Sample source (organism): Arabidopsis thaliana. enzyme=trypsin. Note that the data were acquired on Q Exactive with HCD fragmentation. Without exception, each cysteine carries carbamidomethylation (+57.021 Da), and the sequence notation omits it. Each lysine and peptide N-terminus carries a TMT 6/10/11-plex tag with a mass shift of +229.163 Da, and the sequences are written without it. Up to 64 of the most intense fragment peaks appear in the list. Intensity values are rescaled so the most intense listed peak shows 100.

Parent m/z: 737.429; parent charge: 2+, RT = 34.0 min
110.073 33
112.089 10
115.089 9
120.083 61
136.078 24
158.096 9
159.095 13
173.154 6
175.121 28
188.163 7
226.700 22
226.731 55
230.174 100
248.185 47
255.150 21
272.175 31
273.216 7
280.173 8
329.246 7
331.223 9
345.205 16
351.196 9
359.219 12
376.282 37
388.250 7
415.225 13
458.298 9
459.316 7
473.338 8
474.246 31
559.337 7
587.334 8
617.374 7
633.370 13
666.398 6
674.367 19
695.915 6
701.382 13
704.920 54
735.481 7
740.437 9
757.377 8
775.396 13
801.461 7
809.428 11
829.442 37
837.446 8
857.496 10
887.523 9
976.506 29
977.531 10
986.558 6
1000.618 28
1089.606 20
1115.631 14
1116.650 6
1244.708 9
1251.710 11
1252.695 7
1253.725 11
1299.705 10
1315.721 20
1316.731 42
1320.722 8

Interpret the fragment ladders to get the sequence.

The precursor at m/z 737.429 with charge 2+ has a neutral mass of 1472.843 Da.

y fragments, read from the C-terminus, starting with one water and one proton (19.018):
y1 175.121: +156.103 = R
y2 272.175: +97.054 = P
y 887.523: +615.348 = a gap of unknown composition
y 1000.618: +113.095 = L/I
y 1115.631: +115.013 = D
Beyond the last y ion, up to the whole peptide (MH+): 358.22 = E with the terminal +229.16

b series read N-terminus first; origin at a proton (1.007):
b1 359.219: +358.212 = E with the terminal +229.16
b2 474.246: +115.027 = D
b3 587.334: +113.088 = L/I
b4 701.382: +114.048 = N
b5 829.442: +128.060 = Q
b6 976.506: +147.064 = F
b7 1089.606: +113.100 = L/I
Beyond the last b ion, up to the whole peptide (MH+, less water): 366.23 = a gap of unknown composition

b 1089.606 plus y 272.175 differs from the neutral mass plus two protons by 113.08 = L/I

The sequence assigned to this spectrum is EDLNQFLIPR, and its computed mass is 1472.819 Da. Caveat: nothing in these steps tells L from I.

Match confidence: near certain
Fragment matches:
- 230.174: whole tag
- 120.083: imm F
- 829.442: b5
- 474.246: b2
- 272.175: y2
- 976.506: b6
- 1000.618: y8
- 175.121: y1
- 255.150: y2-NH3
- 1089.606: b7
- 1115.631: y9
- 701.382: b4
- 359.219: b1
- 1299.705: b9
- 112.089: imm R-NH3
- 887.523: y7
- 331.223: a1
- 158.096: y1-NH3
- 587.334: b3
- 559.337: a3
- 1116.650: y9 M+1